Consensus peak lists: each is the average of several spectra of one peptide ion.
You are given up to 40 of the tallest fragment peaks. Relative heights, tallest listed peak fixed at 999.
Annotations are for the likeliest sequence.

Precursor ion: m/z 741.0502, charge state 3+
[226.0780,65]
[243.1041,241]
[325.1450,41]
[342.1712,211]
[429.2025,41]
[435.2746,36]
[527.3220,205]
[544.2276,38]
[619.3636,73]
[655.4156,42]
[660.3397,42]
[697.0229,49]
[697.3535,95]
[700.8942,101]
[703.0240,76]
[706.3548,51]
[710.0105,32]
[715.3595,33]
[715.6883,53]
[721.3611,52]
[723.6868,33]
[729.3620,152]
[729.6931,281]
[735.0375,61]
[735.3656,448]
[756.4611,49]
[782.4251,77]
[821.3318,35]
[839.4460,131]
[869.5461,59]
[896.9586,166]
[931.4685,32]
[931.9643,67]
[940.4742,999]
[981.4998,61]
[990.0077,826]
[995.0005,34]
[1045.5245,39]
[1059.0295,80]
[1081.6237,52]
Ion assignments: 226.0780: b2-NH3 | 243.1041: b2 | 325.1450: b3-NH3 | 342.1712: b3 | 429.2025: b4 | 435.2746: y8(2+) | 527.3220: y5 | 544.2276: b5 | 619.3636: y11(2+) | 655.4156: y6 | 660.3397: y17(3+) | 700.8942: y12(2+) | 703.0240: y18(3+) | 735.0375: precursor-H2O(3+) | 735.3656: precursor-NH3(3+) | 756.4611: y7 | 782.4251: y13(2+) | 821.3318: b7 | 839.4460: y14(2+) | 869.5461: y8 | 896.9586: y15(2+) | 931.4685: y16-H2O(2+) | 931.9643: y16-H2O(2+) 13C | 940.4742: y16(2+) | 981.4998: y17-NH3(2+) | 990.0077: y17(2+) | 1045.5245: y18-NH3(2+) | 1081.6237: y10
Putative IDs:
  NQVSDNYYRPDLTKPALAR 0.99
PTMs: none
Monoisotopic mass: 2220.1287 Da
Matched intensity: 82%
Order not shown by the fragments: P10-D11, P15-R19

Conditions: Sample from Zea mays. Fragmented by CID.